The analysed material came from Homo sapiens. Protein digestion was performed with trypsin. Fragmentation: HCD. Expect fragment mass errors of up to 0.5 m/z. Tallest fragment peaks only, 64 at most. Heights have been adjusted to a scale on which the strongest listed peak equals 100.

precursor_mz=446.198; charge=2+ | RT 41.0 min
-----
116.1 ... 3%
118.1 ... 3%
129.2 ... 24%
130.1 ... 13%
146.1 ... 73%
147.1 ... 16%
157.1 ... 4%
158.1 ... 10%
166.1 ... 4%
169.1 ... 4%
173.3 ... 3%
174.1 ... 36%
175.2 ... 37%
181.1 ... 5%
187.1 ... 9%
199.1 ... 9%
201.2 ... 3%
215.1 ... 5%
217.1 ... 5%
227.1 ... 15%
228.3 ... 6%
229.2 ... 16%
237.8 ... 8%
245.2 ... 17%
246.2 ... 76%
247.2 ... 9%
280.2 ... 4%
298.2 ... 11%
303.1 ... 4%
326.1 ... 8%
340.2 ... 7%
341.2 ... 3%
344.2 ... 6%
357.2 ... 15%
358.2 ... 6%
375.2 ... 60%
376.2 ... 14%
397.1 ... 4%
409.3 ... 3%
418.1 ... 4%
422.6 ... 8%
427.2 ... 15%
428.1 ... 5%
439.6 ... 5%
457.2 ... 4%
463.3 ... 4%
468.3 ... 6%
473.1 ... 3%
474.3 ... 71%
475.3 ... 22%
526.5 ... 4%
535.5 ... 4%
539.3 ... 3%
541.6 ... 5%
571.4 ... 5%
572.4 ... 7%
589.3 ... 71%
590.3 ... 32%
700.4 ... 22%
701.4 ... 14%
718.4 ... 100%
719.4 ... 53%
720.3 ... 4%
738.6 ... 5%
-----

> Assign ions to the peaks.
175.2 [y1 +R]; 246.2 [y2 +A]; 375.2 [y3 +E]; 474.3 [y4 +V]; 589.3 [y5 +D]; 718.4 [y6 +E]; 174.1 [b1 +(+42.01)-M]; 303.1 [b2 +E]; 418.1 [b3 +D]; 157.1 [y1-18]; 158.1 [y1-17]; 229.2 [y2-17]; 357.2 [y3-18]; 457.2 [y4-17]; 571.4 [y5-18]; 700.4 [y6-18]; 146.1 [a1]; 376.2 [y3 isotope]; 475.3 [y4 isotope]; 590.3 [y5 isotope]; 719.4 [y6 isotope]

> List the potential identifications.
1. (+42.01)-MEDVEAR - almost certain, 99%